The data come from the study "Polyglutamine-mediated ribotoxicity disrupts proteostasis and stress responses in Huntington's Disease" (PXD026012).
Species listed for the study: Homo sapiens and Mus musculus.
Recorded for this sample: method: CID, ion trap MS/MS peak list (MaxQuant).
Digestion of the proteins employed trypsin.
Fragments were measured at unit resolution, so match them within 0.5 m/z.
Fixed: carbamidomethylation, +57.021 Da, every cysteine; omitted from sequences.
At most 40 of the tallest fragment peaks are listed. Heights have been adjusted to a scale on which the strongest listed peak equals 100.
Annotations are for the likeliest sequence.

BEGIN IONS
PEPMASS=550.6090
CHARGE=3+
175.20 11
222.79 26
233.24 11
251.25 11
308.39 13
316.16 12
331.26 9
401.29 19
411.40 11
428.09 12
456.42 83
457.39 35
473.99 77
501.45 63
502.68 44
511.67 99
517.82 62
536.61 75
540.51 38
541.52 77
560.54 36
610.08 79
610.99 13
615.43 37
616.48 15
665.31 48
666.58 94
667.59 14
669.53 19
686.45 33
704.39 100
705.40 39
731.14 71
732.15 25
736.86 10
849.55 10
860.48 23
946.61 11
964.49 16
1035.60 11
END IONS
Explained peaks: y1 +R 175.20, y6 615.43, y6²⁺ 308.39, y8²⁺ +AD 401.29, y9 +Y 964.49, b6 686.45, b7 +Y 849.55, b9 +AD 1035.60, y9-H2O 946.61, y6+i 616.48
Rank 1: MCIPPSYADLGKAAR 99%
Chemical formula: C71H116N20O21S2; Mass error: -0.8 ppm; Backbone bonds with an ion: 4 of 14; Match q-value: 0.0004; Neutral mass: 1648.805 Da